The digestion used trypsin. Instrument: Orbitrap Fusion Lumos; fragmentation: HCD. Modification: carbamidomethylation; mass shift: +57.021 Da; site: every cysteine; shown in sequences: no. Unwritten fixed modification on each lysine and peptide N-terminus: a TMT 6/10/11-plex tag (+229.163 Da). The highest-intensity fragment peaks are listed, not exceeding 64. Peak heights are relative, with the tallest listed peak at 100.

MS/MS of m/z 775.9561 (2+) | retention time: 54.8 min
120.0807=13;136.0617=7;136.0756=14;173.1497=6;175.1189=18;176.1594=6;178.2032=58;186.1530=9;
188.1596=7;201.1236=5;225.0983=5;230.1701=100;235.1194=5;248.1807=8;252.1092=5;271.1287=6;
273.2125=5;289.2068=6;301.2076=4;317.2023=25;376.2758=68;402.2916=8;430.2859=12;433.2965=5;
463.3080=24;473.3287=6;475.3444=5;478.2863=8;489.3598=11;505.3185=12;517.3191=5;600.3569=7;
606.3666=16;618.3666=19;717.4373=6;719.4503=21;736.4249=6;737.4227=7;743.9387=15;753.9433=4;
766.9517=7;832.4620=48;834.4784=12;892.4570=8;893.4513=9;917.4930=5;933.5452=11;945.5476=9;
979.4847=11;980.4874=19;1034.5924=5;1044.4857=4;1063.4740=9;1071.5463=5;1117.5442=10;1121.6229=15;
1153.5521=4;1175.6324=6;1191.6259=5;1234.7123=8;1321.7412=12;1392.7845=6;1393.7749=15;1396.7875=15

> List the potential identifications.
SISTVDLTEK
Confidence: high
Lower-ranked matches: none close

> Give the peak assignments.
cleaved tag at 230.1701 | a1 at 289.2068 | b1 at 317.2023 | y1 at 376.2758 | a2 at 402.2916 | b2 at 430.2859 | y2 at 505.3185 | b3 at 517.3191 | b4-H2O at 600.3569 | y3 at 606.3666 | b4 at 618.3666 | b5 at 717.4373 | y4 at 719.4503 | prec-H2O²⁺ at 766.9517 | b6 at 832.4620 | y5 at 834.4784 | y6 at 933.5452 | b7 at 945.5476 | y7 at 1034.5924 | y8 at 1121.6229 | b9 at 1175.6324 | y9 at 1234.7123

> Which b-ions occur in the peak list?
b1, b2, b3, b4, b5, b6, b7 and b9.

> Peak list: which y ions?
y1, y2, y3, y4, y5, y6, y7, y8 and y9.

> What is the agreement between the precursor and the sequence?
Referenced to the computed m/z of 775.9557, the error is +0.5 ppm.

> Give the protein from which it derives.
BAR/IMD domain-containing adapter protein 2-like 1 (Baiap2l1, Q9DBJ3), residues 419 to 428.